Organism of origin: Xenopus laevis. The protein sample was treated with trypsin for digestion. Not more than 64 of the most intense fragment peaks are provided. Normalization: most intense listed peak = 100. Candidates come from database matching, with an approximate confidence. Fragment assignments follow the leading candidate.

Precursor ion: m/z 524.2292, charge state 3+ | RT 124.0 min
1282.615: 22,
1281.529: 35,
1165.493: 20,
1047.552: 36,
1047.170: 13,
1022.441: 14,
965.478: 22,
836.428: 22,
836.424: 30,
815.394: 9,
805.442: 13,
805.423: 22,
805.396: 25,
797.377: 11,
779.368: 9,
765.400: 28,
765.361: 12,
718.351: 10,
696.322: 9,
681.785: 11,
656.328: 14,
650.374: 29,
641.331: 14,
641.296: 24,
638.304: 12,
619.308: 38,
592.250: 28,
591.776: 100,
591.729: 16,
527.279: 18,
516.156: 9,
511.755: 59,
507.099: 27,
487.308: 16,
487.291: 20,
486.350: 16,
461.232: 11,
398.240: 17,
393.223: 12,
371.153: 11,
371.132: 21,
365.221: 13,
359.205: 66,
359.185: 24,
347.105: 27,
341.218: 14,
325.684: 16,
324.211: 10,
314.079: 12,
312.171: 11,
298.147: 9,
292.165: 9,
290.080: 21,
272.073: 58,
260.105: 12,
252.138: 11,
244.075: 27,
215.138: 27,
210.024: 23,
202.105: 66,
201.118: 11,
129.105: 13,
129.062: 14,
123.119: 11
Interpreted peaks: [(359.205, "y3 +PSR"), (487.291, "y4 +K"), (650.374, "y5 +Y"), (325.684, "y5^2+"), (765.400, "y6 +D"), (836.428, "y7 +A"), (965.478, "y8 +E"), (511.755, "y9^2+ +G"), (591.776, "y10^2+ +C[Carbamidomethyl]"), (641.296, "y11^2+ +V"), (290.080, "b2 +EC[Carbamidomethyl]"), (1165.493, "y10-NH3"), (272.073, "b2-H2O"), (371.132, "b3-H2O"), (347.105, "C[Carbamidomethyl]GE internal")]
Suggested sequence: EC[Carbamidomethyl]VC[Carbamidomethyl]GEADYKPSR (prob. 99%)
Modified residues: carbamidomethylation on C2 and carbamidomethylation on C4; Chemical formula: C63H99N19O24S2; Precursor mass error: +6.7 ppm; Explained intensity: 38%; Backbone bonds with an ion: 9 of 12; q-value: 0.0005; Observed mass: 1569.666 Da